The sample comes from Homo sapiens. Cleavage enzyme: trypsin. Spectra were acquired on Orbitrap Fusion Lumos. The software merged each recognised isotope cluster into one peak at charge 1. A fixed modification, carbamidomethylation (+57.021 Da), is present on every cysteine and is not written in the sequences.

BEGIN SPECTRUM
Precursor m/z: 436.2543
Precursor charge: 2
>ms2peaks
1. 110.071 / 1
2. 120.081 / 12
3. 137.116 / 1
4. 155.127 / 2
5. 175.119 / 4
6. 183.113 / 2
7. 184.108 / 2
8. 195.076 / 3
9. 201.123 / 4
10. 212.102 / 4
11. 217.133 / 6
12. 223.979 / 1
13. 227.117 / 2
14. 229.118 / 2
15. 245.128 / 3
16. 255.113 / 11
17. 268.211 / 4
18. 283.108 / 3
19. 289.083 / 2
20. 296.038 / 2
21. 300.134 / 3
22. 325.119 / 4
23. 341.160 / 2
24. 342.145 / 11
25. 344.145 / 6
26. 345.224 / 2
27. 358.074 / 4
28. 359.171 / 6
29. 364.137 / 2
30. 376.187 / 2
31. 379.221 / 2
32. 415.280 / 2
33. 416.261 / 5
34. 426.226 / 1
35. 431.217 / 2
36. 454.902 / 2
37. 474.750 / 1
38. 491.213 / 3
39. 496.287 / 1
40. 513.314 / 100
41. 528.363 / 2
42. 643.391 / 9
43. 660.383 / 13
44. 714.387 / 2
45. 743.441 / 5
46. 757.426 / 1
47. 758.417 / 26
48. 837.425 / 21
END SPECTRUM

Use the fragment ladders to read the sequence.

Precursor m/z 436.2543 at 2+ works out to 870.494 Da neutral mass.

y series, C-terminal end first, starting from the mass of water plus a proton (19.018):
y1 155.127: +136.109 = K(+8.01)
y2 268.211: +113.084 = L/I
y3 415.280: +147.069 = F
y4 528.363: +113.083 = L/I
y5 643.391: +115.028 = D
y6 758.417: +115.026 = D
From the last y ion up to MH+: 113.08 = L/I

b ladder from the N-terminus, baseline proton = 1.007:
b2 229.118: +228.111 = a gap that could be D + L/I, or E + V, or M + P
b3 344.145: +115.027 = D

Result: LDDLFLK[Label:13C(6)15N(2)], 870.494 Da (calculated). Note that the steps do not separate L from I.

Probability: 99%
Peaks accounted for: 120.08: Imm-F, 137.12: y1-H2O, 155.13: y1, 201.12: a2, 229.12: b2, 268.21: y2, 344.15: b3, 376.19: int DLF, 415.28: y3, 491.21: int DDLF, 528.36: y4, 643.39: y5, 758.42: y6